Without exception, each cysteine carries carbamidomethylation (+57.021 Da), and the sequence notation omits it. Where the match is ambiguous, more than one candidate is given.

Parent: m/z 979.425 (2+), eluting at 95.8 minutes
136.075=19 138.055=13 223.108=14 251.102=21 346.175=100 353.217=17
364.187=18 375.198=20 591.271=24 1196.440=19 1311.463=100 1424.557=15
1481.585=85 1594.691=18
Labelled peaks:
y3 +NNK 375.20
y5 +SE 591.27
y10 1196.44
y11 +D 1311.46
y12 +I 1424.56
y13 +G 1481.59
y14 +L 1594.69
b2 +YS 251.10
b3 +I 364.19
b3-H2O 346.18
a2 223.11
imm(Y) 136.08
Suggested sequence: YSILGIDDCSNESENNK
Assignment confidence: 0.99
Runners-up: none found
Taxon: Plasmodium berghei; Measured neutral mass: 1956.835 Da

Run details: Proteins were proteolysed with trypsin. MS used: Q Exactive Plus.